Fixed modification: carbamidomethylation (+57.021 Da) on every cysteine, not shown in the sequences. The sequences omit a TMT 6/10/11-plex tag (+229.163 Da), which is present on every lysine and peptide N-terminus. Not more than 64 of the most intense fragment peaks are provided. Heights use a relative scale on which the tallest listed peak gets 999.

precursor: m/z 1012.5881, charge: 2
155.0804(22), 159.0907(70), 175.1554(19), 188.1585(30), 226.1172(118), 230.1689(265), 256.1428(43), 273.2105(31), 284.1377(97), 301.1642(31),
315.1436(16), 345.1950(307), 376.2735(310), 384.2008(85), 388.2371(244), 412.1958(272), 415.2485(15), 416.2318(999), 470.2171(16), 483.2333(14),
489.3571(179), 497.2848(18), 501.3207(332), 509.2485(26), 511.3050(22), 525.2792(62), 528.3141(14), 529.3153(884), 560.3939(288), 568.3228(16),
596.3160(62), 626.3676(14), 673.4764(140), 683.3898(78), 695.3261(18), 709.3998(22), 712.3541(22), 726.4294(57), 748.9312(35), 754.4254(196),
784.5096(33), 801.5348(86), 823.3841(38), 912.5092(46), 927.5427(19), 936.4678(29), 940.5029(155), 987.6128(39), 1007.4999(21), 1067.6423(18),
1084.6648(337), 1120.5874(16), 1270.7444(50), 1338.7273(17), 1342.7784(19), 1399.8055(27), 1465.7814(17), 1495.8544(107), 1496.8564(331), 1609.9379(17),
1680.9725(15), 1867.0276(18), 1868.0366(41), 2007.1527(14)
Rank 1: DAIPGAWPWQIALK
Assignment confidence: 0.99
Next best: n/a
Formula: C92[13C]8H152N20[15N]2O22
Precursor error: -2.2 ppm
Explained intensity: 86%
Backbone bonds with an ion: 13 of 13
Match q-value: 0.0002
Fragment assignments: PG internal (155.0804); immonium W (159.0907); PGA internal (226.1172); whole tag (230.1689); WP-CO internal (256.1428); WP internal (284.1377); WQ internal (315.1436); b1 (345.1950); y1 (376.2735); a2 (388.2371); PWQ internal (412.1958); b2 (416.2318); WPW internal (470.2171); y2 (489.3571); a3 (501.3207); PGAWP internal (509.2485); b3-H2O (511.3050); PWQI internal (525.2792); b3 (529.3153); y3 (560.3939); PWQIA internal (596.3160); b4 (626.3676); y4 (673.4764); b5 (683.3898); PGAWPW internal (695.3261); PWQIAL internal (709.3998); a6 (726.4294); b6 (754.4254); y5-NH3 (784.5096); y5 (801.5348); a7 (912.5092); b7 (940.5029); y6 (987.6128); y7-NH3 (1067.6423); y7 (1084.6648); y8 (1270.7444); y11 (1495.8544)

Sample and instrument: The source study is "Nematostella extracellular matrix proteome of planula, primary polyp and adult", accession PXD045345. This one is from Nematostella vectensis. The digest was prepared with trypsin. Recorded on Q Exactive.